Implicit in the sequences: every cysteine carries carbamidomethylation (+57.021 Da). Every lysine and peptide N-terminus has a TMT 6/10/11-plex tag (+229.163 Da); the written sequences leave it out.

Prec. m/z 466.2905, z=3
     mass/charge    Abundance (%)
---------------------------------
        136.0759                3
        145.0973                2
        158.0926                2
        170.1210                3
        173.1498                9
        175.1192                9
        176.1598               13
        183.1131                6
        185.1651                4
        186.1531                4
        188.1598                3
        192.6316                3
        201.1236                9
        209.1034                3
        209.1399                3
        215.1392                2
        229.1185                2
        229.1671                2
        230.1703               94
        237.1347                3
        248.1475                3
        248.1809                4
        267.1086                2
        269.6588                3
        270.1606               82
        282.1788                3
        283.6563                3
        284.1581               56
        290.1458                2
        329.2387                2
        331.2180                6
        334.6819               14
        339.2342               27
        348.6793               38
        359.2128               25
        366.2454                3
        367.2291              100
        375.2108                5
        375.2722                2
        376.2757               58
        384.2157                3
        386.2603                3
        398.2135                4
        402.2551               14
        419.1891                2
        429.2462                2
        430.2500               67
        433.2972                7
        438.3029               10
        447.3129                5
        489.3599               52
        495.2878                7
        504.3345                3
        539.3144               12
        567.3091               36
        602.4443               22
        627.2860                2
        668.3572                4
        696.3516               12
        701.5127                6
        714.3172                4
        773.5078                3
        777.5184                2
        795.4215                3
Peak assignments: 376.2757: y(1), 489.3599: y(2), 602.4443: y(3), 701.5127: y(4), 359.2128: b(1), 430.2500: b(2), 567.3091: b(3), 284.1581: b(3)^2+, 696.3516: b(4), 348.6793: b(4)^2+, 795.4215: b(5), 398.2135: b(5)^2+, 331.2180: a(1), 402.2551: a(2), 539.3144: a(3), 668.3572: a(4), 201.1236: int. EV-28, 209.1034: int. AH, 229.1185: int. EV, 267.1086: int. HE, 230.1703: whole tag
First choice: EAHEVILK
Probability: 0.99
Mods: only the fixed ones
Precursor error: +0.4 ppm
Explained intensity: 58%
Cleavages seen: 7 of 7
Source protein: Glutathione S-transferase theta-1 (Gstt1, Q64471)
Location: 209-216
Residues whose order the peaks leave open: none

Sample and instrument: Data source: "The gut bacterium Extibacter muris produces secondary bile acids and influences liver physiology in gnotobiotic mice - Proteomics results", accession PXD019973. Taxonomy: Mus musculus. Experimental condition: material: liver. enzyme=trypsin. Mass spectrometer used: Q Exactive HF.